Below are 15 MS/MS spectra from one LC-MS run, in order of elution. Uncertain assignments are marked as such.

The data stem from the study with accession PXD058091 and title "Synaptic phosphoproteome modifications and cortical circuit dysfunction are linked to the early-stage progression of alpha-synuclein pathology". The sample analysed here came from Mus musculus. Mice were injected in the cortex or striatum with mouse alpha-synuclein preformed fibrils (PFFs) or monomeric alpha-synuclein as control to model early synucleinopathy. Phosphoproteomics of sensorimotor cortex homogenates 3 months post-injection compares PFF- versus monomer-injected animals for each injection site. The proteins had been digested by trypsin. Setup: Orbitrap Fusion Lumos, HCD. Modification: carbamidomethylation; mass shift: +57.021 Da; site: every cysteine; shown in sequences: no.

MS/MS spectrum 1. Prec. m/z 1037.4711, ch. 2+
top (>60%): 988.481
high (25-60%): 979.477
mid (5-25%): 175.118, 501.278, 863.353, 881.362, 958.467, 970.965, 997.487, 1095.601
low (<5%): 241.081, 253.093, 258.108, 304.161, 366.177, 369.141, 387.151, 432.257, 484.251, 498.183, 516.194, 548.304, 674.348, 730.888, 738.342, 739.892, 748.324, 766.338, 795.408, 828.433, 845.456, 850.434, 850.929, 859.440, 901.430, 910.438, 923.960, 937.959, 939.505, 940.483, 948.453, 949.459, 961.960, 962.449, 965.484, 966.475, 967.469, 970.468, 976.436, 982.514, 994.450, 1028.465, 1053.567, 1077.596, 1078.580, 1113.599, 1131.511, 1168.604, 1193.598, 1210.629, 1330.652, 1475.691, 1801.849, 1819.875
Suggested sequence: EEQELHDIHSTRS(+79.97)KER
Chance of being right: 0.90
Runners-up: none in contention
Chemical formula: C81H133N28O34P; Precursor mass error: -0.0 ppm; Bonds covered: 10 of 15; Protein: Neuronal membrane glycoprotein M6-a (Gpm6a, P35802)
Peak annotations:
y1	175.118
y2	304.161
y3	432.257
y9	1193.598
b3	387.151
b4	516.194
b6	766.338
b7	881.362
b8	994.450
b9	1131.511
b12	1475.691
b12^2	738.342
y4-98	501.278
y7-98	845.456
y8-98	982.514
y9-98	1095.601
y9-98^2	548.304
y10-98	1210.629
y11-98^2	674.348
y12-98^2	730.888
y13-98^2	795.408
y14-98^2	859.440
y15-98^2	923.960
b2-18	241.081
b3-18	369.141
b4-18	498.183
b6-18	748.324
b7-18	863.353
b8-18	976.436
b15-98	1801.849
b15-98^2	901.430
prec-98^2	988.481
prec-18^2	1028.465
HD internal	253.093
EQ internal	258.108
LHD internal	366.177

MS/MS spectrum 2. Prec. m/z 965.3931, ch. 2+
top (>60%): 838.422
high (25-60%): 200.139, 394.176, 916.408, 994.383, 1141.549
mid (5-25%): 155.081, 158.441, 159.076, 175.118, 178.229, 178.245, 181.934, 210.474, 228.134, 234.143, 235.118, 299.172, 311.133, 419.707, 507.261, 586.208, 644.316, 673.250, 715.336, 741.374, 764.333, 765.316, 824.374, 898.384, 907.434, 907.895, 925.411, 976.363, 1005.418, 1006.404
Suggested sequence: GTEDGSGSPHS(+79.97)PPHLCSK
Chance of being right: 0.98
Runners-up: none in contention
Chemical formula: C75H117N24O32PS; Precursor mass error: -0.4 ppm; Bonds covered: 9 of 17; Protein: Serine/threonine-protein kinase WNK1 (Wnk1, P83741)
Peak annotations:
y2	234.143
y3	394.176
y4	507.261
y5	644.316
y6	741.374
y7	838.422
y8	1005.418
y14^2	764.333
b2	159.076
y8-98	907.434
y10-98	1141.549
y14-98^2	715.336
b7-18	586.208
b8-18	673.250
b11-98	994.383
prec-98^2	916.408
PH internal	235.118

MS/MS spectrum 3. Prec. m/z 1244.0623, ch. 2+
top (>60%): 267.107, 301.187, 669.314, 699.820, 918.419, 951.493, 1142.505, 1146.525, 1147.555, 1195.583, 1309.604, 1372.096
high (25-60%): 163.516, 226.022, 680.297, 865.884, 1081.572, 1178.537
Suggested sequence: EHANIDAQSGSQAPNPSTTIS(+79.97)PGK
Chance of being right: 0.40
Runners-up: EHANIDAQSGSQAPNPS(+79.97)TTISPGK (0.05); EHANIDAQSGSQAPNPSTT(+79.97)ISPGK (0.05); anything else (0.50)
Peak annotations under the best match:
y3	301.187
y11	1178.537
b2	267.107
b6	680.297
b22^2	1142.505

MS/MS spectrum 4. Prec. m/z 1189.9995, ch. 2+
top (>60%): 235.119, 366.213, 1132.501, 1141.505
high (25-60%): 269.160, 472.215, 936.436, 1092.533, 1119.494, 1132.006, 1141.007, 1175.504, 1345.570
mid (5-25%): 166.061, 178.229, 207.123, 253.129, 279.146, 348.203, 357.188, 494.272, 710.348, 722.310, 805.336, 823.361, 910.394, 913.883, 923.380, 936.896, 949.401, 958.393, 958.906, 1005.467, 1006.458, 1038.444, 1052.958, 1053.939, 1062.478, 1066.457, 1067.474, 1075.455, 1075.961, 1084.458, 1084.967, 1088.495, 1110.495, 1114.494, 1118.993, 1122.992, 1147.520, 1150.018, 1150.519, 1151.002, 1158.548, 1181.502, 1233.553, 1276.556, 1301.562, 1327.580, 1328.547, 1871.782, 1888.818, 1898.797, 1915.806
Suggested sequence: RAEDSYTSQHTS(+79.97)PESEGAPHL
Chance of being right: 0.98
Runners-up: none in contention
Chemical formula: C95H144N29O41P; Precursor mass error: +1.4 ppm; Bonds covered: 13 of 20; Protein: Epidermal growth factor receptor kinase substrate 8-like protein 2 (Eps8l2, Q99K30)
Peak annotations:
y2	269.160
y3	366.213
y5	494.272
y7	710.348
y9	936.436
b3	357.188
b4	472.215
b6	722.310
b7	823.361
b8	910.394
b9	1038.444
b10	1175.504
b11	1276.556
y3-18	348.203
y10-98	1005.467
b12-98	1345.570
b18-98	1915.806
b20-98^2	1075.455
a10	1147.520
prec-98^2	1141.007
PH-28 internal	207.123
PH internal	235.119
b20-98^2 isotope	1075.961
prec-98^2 isotope	1141.505

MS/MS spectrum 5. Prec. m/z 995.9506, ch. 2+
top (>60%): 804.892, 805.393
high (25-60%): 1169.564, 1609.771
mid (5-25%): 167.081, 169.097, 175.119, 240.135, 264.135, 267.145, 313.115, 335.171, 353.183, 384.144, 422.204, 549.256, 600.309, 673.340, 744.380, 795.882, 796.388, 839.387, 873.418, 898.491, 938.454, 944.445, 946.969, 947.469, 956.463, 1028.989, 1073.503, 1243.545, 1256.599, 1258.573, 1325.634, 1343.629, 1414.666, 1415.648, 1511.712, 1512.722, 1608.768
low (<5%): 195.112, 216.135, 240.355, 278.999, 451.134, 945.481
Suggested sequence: KSS(+79.97)PPASSPQAEAPTGGWR
Chance of being right: 0.85
Runners-up: anything else (0.15)
Chemical formula: C82H128N25O31P; Precursor mass error: -4.0 ppm; Bonds covered: 12 of 18; Protein: G protein-coupled receptor kinase (GRK6, O70296)
Peak annotations:
y1	175.119
y6	673.340
y7	744.380
y8	873.418
y9	944.445
y11	1169.564
y12	1256.599
y13	1343.629
y14	1414.666
y15	1511.712
y16	1608.768
y16^2	804.892
b2	216.135
y13-18	1325.634
y16-18^2	795.882
y16-17^2	796.388
y17-98^2	839.387
prec-98^2	946.969
PA internal	169.097
PP internal	195.112
PPAS internal	353.183
y16^2 isotope	805.393
y15 isotope	1512.722
y16 isotope	1609.771

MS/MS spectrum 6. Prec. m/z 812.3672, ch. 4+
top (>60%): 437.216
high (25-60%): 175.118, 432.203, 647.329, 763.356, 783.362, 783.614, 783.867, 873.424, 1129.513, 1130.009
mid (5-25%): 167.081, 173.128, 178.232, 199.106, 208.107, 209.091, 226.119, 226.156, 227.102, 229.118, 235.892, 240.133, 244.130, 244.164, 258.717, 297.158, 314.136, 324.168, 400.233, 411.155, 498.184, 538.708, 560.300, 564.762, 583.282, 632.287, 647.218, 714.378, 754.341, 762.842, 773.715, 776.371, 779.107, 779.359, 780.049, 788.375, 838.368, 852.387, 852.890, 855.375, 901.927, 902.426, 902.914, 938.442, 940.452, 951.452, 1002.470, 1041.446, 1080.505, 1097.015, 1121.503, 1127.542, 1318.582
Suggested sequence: QPSDSS(+79.97)IDKYVTRDEVAEASDPESKPCR
Chance of being right: 0.40
Runners-up: QPSDSSIDKYVT(+79.97)RDEVAEASDPESKPCR (0.20); QPSDSSIDKYVTRDEVAEAS(+79.97)DPESKPCR (0.15); QPSDS(+79.97)SIDKYVTRDEVAEASDPESKPCR (0.05); anything else (0.20)
Peak annotations under the best match:
y1	175.118
y3	432.203
y4	560.300
y5	647.329
y5^2	324.168
y6	776.371
y7	873.424
y7^2	437.216
b2	226.119
b13^2	779.359
y10-18^2	564.762
b2-18	208.107
b2-17	209.091
b4-17	411.155
b5-17	498.184
b16-98^2	901.927
PE-28 internal	199.106
KP internal	226.156
PE internal	227.102
ID internal	229.118
DK internal	244.130
PES internal	314.136
b16-98^2 isotope	902.426

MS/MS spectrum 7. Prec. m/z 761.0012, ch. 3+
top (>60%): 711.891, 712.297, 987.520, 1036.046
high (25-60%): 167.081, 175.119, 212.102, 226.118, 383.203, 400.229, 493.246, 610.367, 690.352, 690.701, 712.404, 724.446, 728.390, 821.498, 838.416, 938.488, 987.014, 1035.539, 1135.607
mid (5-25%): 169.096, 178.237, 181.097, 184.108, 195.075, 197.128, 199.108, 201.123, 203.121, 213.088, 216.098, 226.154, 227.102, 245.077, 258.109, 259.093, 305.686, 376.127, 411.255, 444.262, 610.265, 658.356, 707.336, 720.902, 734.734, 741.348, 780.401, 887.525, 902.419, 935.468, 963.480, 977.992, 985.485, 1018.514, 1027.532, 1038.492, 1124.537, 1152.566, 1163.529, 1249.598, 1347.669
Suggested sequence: SLSPS(+79.97)PDSSTAADPPT(+79.97)PPQLR
Chance of being right: 0.25
Runners-up: SLS(+79.97)PSPDSSTAADPPT(+79.97)PPQLR (0.15); SLSPSPDSST(+79.97)AADPPT(+79.97)PPQLR (0.05); anything else (0.55)
Peak annotations under the best match:
y1	175.119
y5	610.367
y5^2	305.686
y8	985.485
y8^2	493.246
b2	201.123
y8-98^2	444.262

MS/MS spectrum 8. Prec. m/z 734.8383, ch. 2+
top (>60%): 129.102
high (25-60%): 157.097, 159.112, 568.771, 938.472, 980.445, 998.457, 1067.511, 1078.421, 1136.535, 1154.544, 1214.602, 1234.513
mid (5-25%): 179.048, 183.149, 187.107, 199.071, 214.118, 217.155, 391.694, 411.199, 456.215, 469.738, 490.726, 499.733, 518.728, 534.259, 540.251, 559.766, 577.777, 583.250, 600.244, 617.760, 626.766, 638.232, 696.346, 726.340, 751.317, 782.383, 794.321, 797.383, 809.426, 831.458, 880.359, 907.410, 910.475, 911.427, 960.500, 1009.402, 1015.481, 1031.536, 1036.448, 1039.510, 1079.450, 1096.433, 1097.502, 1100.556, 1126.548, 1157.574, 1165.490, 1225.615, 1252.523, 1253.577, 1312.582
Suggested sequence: GVGGS(+79.97)AERLEESVV
Chance of being right: 0.99
Runners-up: none in contention
Chemical formula: C57H98N17O26P; Precursor mass error: +0.9 ppm; Bonds covered: 10 of 13; Protein: Leucine-rich repeat and fibronectin type-III domain-containing protein 4 (Lrfn4, Q80XU8)
Peak annotations:
y2	217.155
y7	831.458
y8	960.500
y9	1031.536
y12	1312.582
b2	157.097
b3	214.118
b8	794.321
b9	907.410
b10	1036.448
b10^2	518.728
b11	1165.490
b11^2	583.250
b12	1252.523
b12^2	626.766
y10-98	1100.556
y11-98	1157.574
y12-98	1214.602
b6-98	411.199
b8-98	696.346
b9-98	809.426
b10-98	938.472
b10-98^2	469.738
b11-98	1067.511
b11-98^2	534.259
b12-98	1154.544
b12-18	1234.513
b12-98^2	577.777
b12-18^2	617.760
a2	129.102
SV-28 internal	159.112
SV internal	187.107

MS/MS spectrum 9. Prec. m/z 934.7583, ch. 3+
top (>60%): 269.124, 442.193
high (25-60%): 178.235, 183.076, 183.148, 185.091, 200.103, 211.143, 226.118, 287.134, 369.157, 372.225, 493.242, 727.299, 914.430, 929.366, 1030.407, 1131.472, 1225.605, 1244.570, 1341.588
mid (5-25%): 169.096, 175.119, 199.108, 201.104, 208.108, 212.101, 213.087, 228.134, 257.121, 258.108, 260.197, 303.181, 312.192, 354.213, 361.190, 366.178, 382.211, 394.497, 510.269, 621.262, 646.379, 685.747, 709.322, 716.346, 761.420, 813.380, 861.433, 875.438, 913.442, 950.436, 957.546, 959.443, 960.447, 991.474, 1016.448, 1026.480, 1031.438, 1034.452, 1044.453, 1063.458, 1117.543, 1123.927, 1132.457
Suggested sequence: AQSLPSEQPMGTFSPLTTSDTSS(+79.97)PQK
Chance of being right: 0.75
Runners-up: AQSLPSEQPMGTFSPLTTSDTS(+79.97)SPQK (0.10); AQSLPSEQPMGTFSPLTTSDT(+79.97)SSPQK (0.05)
Protein: Serine/threonine-protein kinase PAK 6 (Pak6, Q3ULB5)
Peak annotations under the best match:
y3	372.225
y6	727.299
y8	929.366
y9	1030.407
y10	1131.472
y12	1341.588
b2	200.103
b3	287.134
y3-18	354.213
b2-17	183.076
b3-18	269.124
b4-18	382.211
PLT internal	312.192
PSEQ internal	442.193
b2 isotope	201.104

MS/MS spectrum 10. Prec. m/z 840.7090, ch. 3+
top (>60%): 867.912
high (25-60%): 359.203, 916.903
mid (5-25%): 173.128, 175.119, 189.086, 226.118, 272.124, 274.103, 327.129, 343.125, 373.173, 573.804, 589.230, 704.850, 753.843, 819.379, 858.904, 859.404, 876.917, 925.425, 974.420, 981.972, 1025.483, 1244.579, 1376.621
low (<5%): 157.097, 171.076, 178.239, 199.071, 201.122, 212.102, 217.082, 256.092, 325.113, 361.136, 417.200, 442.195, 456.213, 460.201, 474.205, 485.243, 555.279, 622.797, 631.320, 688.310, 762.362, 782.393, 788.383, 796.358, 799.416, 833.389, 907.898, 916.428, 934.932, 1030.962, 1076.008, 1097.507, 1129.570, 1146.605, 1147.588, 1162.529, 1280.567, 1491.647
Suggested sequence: VGDTSLDPNDFDFTVTGRGS(+79.97)PSR
Chance of being right: 0.95
Runners-up: none in contention
Chemical formula: C103H159N30O42P; Precursor mass error: +3.4 ppm; Bonds covered: 12 of 22; Protein: Methyl-CpG-binding protein 2 (Mecp2, Q9Z2D6)
Peak annotations:
y1	175.119
y3	359.203
y7	796.358
y10	1097.507
y11	1244.579
y11^2	622.797
y13^2	753.843
y16^2	916.903
y17^2	974.420
y18^2	1030.962
b2	157.097
b3	272.124
b4	373.173
b5	460.201
b7	688.310
y5-98	485.243
y8-98	799.416
y11-98	1146.605
y11-98^2	573.804
y12-98^2	631.320
y13-98^2	704.850
y14-98^2	762.362
y15-98^2	819.379
y16-98^2	867.912
y16-18^2	907.898
y17-98^2	925.425
y18-98^2	981.972
y19-98^2	1025.483
y20-98^2	1076.008
b5-18	442.195
b6-18	555.279
TS-18 internal	171.076
SL-28 internal	173.128
TS internal	189.086
DT-18 internal	199.071
SL internal	201.122
PN internal	212.102
DT internal	217.082
GDT-18 internal	256.092
GDT internal	274.103
DPN internal	327.129
GDTS internal	361.136
DTSL internal	417.200
PNDFD internal	589.230

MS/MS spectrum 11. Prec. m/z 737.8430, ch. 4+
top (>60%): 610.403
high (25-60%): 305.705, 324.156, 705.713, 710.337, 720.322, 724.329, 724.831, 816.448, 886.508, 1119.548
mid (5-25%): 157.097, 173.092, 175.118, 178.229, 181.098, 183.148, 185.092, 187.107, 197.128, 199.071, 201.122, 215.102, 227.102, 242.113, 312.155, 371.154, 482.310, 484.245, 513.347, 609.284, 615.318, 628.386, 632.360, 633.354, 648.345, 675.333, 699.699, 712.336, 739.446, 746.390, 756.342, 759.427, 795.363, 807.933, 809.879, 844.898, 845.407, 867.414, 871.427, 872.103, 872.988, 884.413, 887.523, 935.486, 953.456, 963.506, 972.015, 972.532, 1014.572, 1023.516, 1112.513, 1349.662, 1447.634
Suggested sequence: SPPVAMETASTGMAAVPDALDHS(+79.97)PSSTLK
Chance of being right: 0.55
Runners-up: anything else (0.45)
Peak annotations:
y6	632.360
y13	1447.634
y13^2	724.329
y16^2	844.898
b2	185.092
b7	712.336
b9	884.413
y11-18^2	609.284
y13-98	1349.662
y13-98^2	675.333
b8-18	795.363
b10-18	953.456
a2	157.097
y13^2 isotope	724.831
y16^2 isotope	845.407

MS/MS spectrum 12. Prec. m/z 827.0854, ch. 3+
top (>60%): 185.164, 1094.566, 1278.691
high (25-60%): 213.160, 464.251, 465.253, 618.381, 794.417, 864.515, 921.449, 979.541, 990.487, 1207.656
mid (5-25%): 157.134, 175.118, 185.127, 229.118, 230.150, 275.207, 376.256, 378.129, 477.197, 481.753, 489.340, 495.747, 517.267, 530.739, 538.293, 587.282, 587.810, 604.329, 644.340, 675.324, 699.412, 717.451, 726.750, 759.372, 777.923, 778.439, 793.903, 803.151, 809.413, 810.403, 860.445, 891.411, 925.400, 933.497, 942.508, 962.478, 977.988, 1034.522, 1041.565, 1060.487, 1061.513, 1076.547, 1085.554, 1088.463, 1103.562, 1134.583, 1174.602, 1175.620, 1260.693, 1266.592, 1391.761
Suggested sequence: LVS(+79.97)SESKNYIALDDFVELTKK
Chance of being right: 0.45
Runners-up: LVSS(+79.97)ESKNYIALDDFVELTKK (0.40); LVSSES(+79.97)KNYIALDDFVELTKK (0.10)
Protein: Wolframin (Wfs1, P56695)
Peak annotations under the best match:
y2	275.207
y3	376.256
y4	489.340
y5	618.381
y6	717.451
y7	864.515
y8	979.541
y9	1094.566
y10	1207.656
y10^2	604.329
y11	1278.691
y13^2	777.923
y16^2	942.508
b2	213.160
b8	925.400
b9	1088.463
y11-18	1260.693
y16-18^2	933.497
y20-98^2	1134.583
b9-98	990.487
b9-98^2	495.747
b10-98	1103.562
b11-98	1174.602
b11-98^2	587.810
b14-98^2	759.372
a2	185.164
prec-98^3	794.417
IA-28 internal	157.134
IA internal	185.127
LD internal	229.118
TK internal	230.150
DDF internal	378.129
DDFV internal	477.197

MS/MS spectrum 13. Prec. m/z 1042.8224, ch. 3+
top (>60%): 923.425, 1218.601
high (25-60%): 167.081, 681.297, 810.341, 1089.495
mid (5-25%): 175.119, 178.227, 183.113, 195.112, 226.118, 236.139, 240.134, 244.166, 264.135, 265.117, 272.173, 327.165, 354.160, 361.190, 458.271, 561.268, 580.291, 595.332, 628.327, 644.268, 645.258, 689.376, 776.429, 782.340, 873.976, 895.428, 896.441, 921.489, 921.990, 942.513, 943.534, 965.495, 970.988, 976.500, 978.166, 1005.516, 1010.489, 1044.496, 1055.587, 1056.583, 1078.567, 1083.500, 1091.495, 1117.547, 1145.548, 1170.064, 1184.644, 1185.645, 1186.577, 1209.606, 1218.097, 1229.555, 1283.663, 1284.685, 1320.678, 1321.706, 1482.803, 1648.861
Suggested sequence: FRDFDELPS(+79.97)PPPS(+79.97)PTVEISFLHSVPR
Chance of being right: 0.75
Runners-up: FRDFDELPS(+79.97)PPPSPT(+79.97)VEISFLHSVPR (0.15)
Protein: G-protein coupled receptor 165 (Gpr165, Q3V3A3)
Peak annotations under the best match:
y1	175.119
y2	272.173
y4	458.271
y5	595.332
y8	942.513
y10	1184.644
b5	681.297
b6	810.341
b7	923.425
y17-98^2	921.489
b9-98	1089.495
a7	895.428
y17-98^2 isotope	921.990

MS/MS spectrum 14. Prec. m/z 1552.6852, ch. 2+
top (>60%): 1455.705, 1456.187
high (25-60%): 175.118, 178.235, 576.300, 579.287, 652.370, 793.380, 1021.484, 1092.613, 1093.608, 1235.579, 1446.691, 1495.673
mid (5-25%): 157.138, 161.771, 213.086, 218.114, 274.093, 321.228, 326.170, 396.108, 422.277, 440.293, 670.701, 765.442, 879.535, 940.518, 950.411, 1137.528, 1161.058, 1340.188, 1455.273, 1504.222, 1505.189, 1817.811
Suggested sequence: KPITPDLLMT(+79.97)PS(+79.97)DQGDVDLDVDFAADR
Chance of being right: 0.90
Runners-up: none in contention
Chemical formula: C127H204N32O52P2S; Precursor mass error: +1.9 ppm; Bonds covered: 8 of 26; Protein: Sodium-dependent proline transporter (Slc6a7, Q6PGE7)
Peak annotations:
y1	175.118
y5	579.287
y7	793.380
y9	1021.484
y11	1235.579
b4	440.293
b6	652.370
b7	765.442
b3-18	321.228
b4-18	422.277
b10-98	1092.613
PDL internal	326.170
b10-98 isotope	1093.608

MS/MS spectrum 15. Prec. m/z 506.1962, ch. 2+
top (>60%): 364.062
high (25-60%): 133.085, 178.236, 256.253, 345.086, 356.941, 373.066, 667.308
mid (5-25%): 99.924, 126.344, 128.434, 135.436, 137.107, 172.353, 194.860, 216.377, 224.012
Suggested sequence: Y(+79.97)TPM(+15.99)EFK
Chance of being right: 0.50
Runners-up: YT(+79.97)PM(+15.99)EFK (0.10); anything else (0.40)
Peak annotations under the best match:
y5	667.308
b2	345.086